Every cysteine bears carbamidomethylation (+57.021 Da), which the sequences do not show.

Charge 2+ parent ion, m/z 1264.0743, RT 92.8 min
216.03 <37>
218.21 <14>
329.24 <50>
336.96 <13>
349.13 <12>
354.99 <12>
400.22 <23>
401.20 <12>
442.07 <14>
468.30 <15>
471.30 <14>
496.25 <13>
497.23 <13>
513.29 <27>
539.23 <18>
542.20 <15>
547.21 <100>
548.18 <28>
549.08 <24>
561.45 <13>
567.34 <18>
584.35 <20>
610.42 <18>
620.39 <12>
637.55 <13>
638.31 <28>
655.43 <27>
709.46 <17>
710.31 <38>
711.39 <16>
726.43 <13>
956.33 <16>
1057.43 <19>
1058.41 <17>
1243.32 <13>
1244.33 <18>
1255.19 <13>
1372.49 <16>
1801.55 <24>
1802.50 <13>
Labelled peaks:
| m/z | ion |
|---|---|
| 218.21 | y2 |
| 349.13 | y3 |
| 547.21 | y5 |
| 710.31 | y6 |
| 956.33 | y8 |
| 1057.43 | y9 |
| 1372.49 | y11 |
| 1801.55 | y15 |
| 216.03 | b2 |
| 329.24 | b3 |
| 513.29 | b5 |
| 584.35 | b6 |
| 655.43 | b7 |
| 726.43 | b8 |
| 496.25 | b5-NH3 |
| 567.34 | b6-NH3 |
| 638.31 | b7-NH3 |
| 709.46 | b8-NH3 |
| 1255.19 | precursor-H2O 2+ |
| 548.18 | y5 isotope |
| 711.39 | y6 isotope |
| 1802.50 | y15 isotope |
Sequence: TNLLAAAAGENEEWTDMYPTMAK (99%)
Monoisotopic mass: 2526.1407 Da
Precursor mass error: -2.6 ppm
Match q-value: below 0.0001
From protein: Rubredoxin (HMPREF0389_01209, D6GSX2)
Residues: 78-100
Taxon: Filifactor alocis

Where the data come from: The sample material stems from Filifactor alocis. The study compares the whole proteomes of a Filifactor alocis reference strain and nine clinical oral isolates by label-free quantification, in triplicate cultures per strain. Strains carrying the RTX toxin gene ftxA are compared with strains lacking it. The sample: material: cells; medium: fastidious anaerobe agar; time: 3 days; extract: tryptic digest (PreOmics iST). Proteins were digested with trypsin. Fragmentation by HCD; spectra measured on Orbitrap Fusion. Fragment tolerance: 0.5 m/z.